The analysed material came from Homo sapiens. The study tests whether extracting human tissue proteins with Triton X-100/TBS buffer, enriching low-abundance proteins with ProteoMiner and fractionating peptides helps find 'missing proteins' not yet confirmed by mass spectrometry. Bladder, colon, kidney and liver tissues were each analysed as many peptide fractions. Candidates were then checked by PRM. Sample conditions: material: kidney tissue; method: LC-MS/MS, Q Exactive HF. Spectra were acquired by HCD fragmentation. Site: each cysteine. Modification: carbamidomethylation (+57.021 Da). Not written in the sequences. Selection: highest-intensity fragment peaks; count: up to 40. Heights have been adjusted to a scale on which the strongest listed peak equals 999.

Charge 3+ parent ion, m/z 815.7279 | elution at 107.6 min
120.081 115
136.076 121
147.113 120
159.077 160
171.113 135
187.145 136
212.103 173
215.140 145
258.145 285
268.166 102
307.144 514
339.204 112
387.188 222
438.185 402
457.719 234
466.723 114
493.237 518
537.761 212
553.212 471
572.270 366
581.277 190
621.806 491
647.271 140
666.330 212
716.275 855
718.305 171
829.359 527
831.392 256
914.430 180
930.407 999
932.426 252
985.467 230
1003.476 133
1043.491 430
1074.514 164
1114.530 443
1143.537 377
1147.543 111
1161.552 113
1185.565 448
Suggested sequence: TGVEMEALTSAAVAALTLYDMCK
Match probability: 0.90
Close rivals: TGVEMEALTASAVAALTLYDMCK, probability 0.05
The order of two neighbouring residues is in doubt.
Precursor mass error: -0.8 ppm; Matched intensity: 67%; Protein match: Molybdenum cofactor biosynthesis protein 1 (MOCS1, Q9NZB8); Location: 587-609; Protein's organism: Homo sapiens; Neutral mass: 2444.162 Da; Residues the ladder does not order: T1-G2, M5-E6, T9-A12
Fragment matches (first sequence):
y1	147.113
y2	307.144
y3	438.185
y4	553.212
y5	716.275
y6	829.359
y7	930.407
y8	1043.491
y9	1114.530
y10	1185.565
b2	159.077
b3	258.145
b4	387.188
b6	647.271
b7	718.305
b8	831.392
b12	1161.552
b9-18	914.430
b12-18	1143.537
internal-AV	171.113
internal-LT-28	187.145
internal-LT	215.140
imm(Y)	136.076